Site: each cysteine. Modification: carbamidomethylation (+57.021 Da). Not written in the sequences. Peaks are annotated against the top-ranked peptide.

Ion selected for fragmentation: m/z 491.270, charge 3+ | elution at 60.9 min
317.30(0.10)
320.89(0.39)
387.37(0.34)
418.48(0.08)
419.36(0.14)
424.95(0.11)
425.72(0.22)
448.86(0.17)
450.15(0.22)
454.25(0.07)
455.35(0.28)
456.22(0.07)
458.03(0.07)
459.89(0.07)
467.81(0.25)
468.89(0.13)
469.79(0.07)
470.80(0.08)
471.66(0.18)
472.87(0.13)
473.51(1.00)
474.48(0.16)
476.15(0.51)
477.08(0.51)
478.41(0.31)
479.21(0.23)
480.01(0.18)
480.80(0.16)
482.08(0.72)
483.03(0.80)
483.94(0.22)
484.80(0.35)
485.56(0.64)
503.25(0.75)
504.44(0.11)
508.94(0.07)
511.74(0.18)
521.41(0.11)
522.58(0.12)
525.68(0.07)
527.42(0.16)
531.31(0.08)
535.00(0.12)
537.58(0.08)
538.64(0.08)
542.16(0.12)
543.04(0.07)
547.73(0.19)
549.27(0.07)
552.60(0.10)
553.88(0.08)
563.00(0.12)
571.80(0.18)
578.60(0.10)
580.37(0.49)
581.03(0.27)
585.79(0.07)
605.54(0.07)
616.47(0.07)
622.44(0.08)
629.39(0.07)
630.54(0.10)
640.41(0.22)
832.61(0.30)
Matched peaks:
y3: 317.30
y5(2+): 320.89
y10(3+): 387.37
y7(2+): 425.72
b5: 450.15
y8(2+): 476.15
y4: 503.25
y4 isotope: 504.44
y9(2+): 511.74
b6: 521.41
b11(2+): 578.60
y10(2+): 580.37
b7 or y5-18: 622.44
y5: 640.41
b9: 832.61
Candidate: AGALHATPLHWAAR (confident, 99%)
Mods: none
Molecular formula: C67H102N22O16
Backbone bonds with an ion: 7 of 13
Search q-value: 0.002
Protein's organism: Saccharomyces cerevisiae
Residues whose order the peaks leave open: A1-L4, P8-L9, A12-R14

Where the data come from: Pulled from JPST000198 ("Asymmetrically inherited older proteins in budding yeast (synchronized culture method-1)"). The sample comes from Saccharomyces cerevisiae. Conditions of this sample: material: mother cells; treatment: alpha-factor synchronization; time: one cell cycle after G1 release; fraction: fraction 24. Peptides were generated by digestion with trypsin. The instrument used was LTQ Orbitrap. Fragment m/z values are accurate only to about 0.5.